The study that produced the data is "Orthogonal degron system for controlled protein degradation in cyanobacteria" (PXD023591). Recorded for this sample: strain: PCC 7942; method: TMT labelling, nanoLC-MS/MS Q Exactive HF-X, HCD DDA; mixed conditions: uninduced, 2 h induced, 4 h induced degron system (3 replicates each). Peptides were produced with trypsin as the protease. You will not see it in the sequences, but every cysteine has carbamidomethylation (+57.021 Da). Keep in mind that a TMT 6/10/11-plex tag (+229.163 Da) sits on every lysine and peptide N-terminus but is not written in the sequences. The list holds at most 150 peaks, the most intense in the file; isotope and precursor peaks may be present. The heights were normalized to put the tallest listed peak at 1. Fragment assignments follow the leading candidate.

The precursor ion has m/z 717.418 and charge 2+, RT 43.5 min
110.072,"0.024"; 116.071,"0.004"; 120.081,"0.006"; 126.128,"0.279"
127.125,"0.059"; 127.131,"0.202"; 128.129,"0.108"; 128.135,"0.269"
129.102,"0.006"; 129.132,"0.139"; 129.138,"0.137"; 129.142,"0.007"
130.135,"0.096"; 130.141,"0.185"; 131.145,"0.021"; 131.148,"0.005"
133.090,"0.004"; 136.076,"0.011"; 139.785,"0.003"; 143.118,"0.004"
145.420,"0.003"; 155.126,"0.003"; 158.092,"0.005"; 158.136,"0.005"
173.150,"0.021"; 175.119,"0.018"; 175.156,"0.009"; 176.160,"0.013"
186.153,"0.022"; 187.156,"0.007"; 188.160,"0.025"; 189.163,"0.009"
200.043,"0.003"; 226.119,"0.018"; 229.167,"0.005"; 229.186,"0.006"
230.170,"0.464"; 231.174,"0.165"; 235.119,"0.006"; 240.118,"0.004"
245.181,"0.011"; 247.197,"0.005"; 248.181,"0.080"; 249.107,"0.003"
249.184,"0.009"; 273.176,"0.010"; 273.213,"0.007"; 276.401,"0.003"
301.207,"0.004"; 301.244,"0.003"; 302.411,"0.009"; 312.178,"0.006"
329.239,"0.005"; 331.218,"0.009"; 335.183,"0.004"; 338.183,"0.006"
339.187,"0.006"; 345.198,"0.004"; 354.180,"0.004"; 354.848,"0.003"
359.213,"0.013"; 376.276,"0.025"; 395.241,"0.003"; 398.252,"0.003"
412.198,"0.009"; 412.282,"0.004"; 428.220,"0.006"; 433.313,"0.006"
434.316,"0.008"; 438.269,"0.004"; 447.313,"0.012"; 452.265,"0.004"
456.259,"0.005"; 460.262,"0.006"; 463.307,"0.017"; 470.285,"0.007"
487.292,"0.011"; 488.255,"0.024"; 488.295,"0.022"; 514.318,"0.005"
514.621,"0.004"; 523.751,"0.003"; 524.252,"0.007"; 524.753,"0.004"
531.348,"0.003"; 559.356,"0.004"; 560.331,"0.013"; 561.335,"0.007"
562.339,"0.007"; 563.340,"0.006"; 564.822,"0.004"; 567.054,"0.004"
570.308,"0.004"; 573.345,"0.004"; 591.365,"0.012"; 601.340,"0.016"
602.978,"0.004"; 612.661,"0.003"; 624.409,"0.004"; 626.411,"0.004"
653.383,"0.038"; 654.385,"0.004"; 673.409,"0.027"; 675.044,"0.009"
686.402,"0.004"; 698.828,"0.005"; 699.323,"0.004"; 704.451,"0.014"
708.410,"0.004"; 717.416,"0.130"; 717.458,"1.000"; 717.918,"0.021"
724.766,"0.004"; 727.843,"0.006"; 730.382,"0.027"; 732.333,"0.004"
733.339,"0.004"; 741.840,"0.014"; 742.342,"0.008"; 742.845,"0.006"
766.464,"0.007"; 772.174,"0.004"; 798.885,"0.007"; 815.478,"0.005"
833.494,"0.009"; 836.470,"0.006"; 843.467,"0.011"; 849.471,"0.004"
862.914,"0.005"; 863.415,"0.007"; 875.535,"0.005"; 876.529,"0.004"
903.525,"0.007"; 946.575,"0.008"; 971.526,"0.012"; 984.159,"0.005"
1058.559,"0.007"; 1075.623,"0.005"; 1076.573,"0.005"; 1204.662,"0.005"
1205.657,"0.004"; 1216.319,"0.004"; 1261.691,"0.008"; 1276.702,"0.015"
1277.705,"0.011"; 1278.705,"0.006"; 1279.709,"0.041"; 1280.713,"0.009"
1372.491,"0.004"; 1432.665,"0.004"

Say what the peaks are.
230.170 [tag ion], 126.128 [reporter ion], 128.135 [reporter ion], 127.131 [reporter ion], 130.141 [reporter ion], 231.174 [tag ion+i], 129.132 [reporter ion], 129.138 [reporter ion], 717.416 [parent^2], 128.129 [reporter ion], 130.135 [reporter ion], 127.125 [reporter ion], 730.382 [b4], 376.276 [y1], 488.255 [b2], 717.918 [parent^2+i], 131.145 [reporter ion], 463.307 [y2], 601.340 [b3], 704.451 [y4], 359.213 [b1], 971.526 [b6], 591.365 [y3], 843.467 [b5], 833.494 [y5], 331.218 [a1], 946.575 [y6], 129.142 [reporter ion], 1058.559 [b7], 460.262 [a2], 815.478 [y5-18], 1075.623 [y7], 131.148 [reporter ion], 708.410 [parent-18^2], 573.345 [a3]

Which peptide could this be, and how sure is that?
1. EELELQSK 99%